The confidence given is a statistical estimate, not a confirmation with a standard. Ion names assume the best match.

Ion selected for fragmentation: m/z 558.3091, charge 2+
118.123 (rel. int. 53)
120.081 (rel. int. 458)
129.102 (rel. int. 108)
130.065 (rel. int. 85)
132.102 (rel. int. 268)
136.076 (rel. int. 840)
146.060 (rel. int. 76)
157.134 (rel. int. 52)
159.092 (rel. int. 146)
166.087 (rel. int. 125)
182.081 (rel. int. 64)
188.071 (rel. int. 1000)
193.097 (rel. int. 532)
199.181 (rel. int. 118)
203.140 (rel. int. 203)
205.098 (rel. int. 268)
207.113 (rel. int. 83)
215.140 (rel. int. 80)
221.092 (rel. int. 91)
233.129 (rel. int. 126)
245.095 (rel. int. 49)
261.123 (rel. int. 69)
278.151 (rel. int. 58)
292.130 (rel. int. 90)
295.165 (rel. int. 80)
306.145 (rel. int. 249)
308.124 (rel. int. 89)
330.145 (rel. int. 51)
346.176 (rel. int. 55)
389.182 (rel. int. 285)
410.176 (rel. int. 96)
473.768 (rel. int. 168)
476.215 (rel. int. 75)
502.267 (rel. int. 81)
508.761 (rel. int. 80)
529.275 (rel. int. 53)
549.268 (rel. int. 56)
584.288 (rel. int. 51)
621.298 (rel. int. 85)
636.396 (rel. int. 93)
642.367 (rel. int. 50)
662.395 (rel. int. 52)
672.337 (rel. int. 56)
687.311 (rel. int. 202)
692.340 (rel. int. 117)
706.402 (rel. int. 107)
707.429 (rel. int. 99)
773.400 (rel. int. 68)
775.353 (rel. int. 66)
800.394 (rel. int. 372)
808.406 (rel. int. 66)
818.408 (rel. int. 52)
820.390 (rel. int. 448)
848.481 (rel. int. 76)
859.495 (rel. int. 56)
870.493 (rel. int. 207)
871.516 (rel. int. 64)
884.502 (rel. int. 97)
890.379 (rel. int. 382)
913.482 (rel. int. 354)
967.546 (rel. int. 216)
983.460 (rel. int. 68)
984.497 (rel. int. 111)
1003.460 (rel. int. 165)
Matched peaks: 132.102: y1; 159.092: imm(W); 203.140: y2; 687.311: b5; 800.394: b6; 913.482: b7
Candidate: KDWQEIIAL
Reliability: good, 95%
Error: +1.2 ppm | Matched intensity: 15% | Cleavages seen: 4 of 8 | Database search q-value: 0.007 | Protein's organism: Homo sapiens | Neutral mass: 1114.604 Da

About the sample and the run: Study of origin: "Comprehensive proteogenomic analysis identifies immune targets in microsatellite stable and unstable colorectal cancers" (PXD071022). The origin of the sample is Homo sapiens. Recorded for this sample: material: primary tumor tissue (large intestine); clinical group: colorectal adenocarcinoma; extract: HLA class I peptides (W6/32 immunoprecipitation). A protease was not used on the sample before the peptides were measured. Data were collected on Orbitrap Ascend.